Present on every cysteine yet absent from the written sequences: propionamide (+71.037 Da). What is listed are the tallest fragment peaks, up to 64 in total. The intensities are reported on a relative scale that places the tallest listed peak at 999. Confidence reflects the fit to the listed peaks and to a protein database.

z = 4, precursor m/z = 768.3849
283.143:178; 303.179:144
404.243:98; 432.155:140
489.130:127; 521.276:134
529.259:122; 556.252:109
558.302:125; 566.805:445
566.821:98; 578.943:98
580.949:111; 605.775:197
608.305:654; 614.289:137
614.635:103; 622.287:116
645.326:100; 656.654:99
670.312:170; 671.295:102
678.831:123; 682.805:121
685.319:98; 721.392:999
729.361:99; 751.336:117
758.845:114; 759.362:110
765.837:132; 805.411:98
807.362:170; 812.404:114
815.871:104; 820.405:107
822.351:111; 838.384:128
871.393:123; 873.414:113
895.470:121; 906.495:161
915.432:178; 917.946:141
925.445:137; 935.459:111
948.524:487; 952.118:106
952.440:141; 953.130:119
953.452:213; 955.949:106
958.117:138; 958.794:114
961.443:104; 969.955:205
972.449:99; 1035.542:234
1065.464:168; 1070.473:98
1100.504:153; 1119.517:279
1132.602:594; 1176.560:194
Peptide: VVVCQEHSCKPGQVCQPSGGILSCVTK 90%
Modified residues: only the fixed ones; Theoretical neutral mass: 3069.4868 Da; Matched intensity: 41%; Bond coverage: 9 of 26; Protein match: IgGFc-binding protein (FCGBP, Q9Y6R7); Observed mass: 3069.510 Da; Stretches of unproven order: V3-E6, H7-S8, C9-Q16, G19-I21, C24-K27
Peak labels: [(432.155, "int. CQE"), (521.276, "y4"), (556.252, "int. PGQVC"), (566.805, "y11^2"), (608.305, "y5"), (721.392, "y6"), (729.361, "b6"), (948.524, "y9"), (953.452, "b8"), (958.117, "y25^3"), (961.443, "b16-NH3^2"), (969.955, "b16^2"), (1035.542, "y10"), (1132.602, "y11")]

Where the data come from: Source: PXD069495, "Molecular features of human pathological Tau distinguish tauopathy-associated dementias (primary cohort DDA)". The biological material was derived from Homo sapiens. The digest was prepared with trypsin. The measurements were made on timsTOF Pro.